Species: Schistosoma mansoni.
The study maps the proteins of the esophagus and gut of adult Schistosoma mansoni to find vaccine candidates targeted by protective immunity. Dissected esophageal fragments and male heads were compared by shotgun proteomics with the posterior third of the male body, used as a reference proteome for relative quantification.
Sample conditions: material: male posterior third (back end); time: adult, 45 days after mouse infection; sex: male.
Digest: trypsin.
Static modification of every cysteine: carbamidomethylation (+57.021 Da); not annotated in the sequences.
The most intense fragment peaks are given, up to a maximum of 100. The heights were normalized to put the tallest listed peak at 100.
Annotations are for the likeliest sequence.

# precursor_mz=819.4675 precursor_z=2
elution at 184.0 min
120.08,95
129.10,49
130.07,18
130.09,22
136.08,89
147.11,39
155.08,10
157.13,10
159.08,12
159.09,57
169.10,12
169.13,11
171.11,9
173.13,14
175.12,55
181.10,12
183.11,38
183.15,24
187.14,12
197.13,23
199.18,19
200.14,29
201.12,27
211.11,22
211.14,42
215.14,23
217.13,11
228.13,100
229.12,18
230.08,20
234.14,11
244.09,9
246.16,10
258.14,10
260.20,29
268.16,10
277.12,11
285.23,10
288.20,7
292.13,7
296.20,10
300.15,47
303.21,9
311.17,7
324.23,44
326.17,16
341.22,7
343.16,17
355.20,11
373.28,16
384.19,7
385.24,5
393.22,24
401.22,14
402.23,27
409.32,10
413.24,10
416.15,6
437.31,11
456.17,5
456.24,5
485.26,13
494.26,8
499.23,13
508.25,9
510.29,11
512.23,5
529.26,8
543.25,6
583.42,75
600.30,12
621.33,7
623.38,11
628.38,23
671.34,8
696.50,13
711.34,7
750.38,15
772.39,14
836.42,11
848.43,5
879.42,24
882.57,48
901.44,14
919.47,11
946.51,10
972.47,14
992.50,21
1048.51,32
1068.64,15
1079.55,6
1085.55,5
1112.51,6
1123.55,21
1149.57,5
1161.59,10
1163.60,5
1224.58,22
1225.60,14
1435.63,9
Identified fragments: 147.11 [y1 +K] | 260.20 [y2 +I] | 373.28 [y3 +I] | 583.42 [y5 +PL] | 696.50 [y6 +L] | 882.57 [y8 +GE] | 1068.64 [y9 +W] | 228.13 [b2 +LN] | 341.22 [b3 +I] | 456.24 [b4 +D] | 129.10 [y1-H2O] | 130.09 [y1-NH3] | 211.11 [b2-NH3] | 200.14 [a2] | 300.15 [internal GEL] | 324.23 [internal LPL] | 343.16 [internal NID] | 416.15 [internal DNW] | 437.31 [internal LPLI] | 159.09 [imm W]
Candidates:
* LNIDNWGELPLIIK, probability 0.99
PTMs: none
Molecular formula: C77H124N18O21
Calculated monoisotopic mass: 1636.9188 Da
Precursor error: +1.0 ppm
Explained intensity: 34%
Backbone bonds with an ion: 10 of 13
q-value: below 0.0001
Observed mass: 1636.920 Da